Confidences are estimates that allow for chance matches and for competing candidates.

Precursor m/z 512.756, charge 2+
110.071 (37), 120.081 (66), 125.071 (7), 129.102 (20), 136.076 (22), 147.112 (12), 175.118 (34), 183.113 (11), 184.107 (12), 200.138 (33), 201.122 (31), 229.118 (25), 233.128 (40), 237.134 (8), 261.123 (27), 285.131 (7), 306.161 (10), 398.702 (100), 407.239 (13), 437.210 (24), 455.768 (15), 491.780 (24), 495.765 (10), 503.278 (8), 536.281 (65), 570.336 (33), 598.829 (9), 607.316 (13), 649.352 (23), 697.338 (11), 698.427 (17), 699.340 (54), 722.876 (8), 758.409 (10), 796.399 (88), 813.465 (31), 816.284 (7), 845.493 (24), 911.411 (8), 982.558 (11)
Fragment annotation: 398.702 [y6^2] | 796.399 [y6] | 120.081 [imm(F)] | 536.281 [y4] | 699.340 [y5] | 233.128 [internal-PY-CO] | 175.118 [y1] | 201.122 [a2] | 261.123 [internal-PY] | 229.118 [b2] | 437.210 [y3] | 136.076 [imm(Y)] | 911.411 [y7]
Call: IDPYVFDR (confidence 99%)
Molecular formula: C48H69N11O14
Calculated monoisotopic mass: 1023.5025 Da
Share of listed intensity explained: 58%
Organism: Cricetulus griseus
Stretches of unproven order: F6-D7
Likely co-fragmented peptide: VNESSHYDLAFTDVHFKPGQIR, 5+, precursor 512.86. Ions: 570.336 [y5] | 698.427 [y6] | 845.493 [y7] | 982.558 [y8]

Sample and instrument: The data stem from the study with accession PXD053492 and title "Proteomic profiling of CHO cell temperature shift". Taxonomy: Cricetulus griseus. Recorded for this sample: strain: CHO-K1 (monoclonal antibody producing); material: cells; medium: SFM-II; treatment: 37 °C (no shift). Enzyme: trypsin. The instrument was Orbitrap Eclipse, and the fragmentation method was HCD.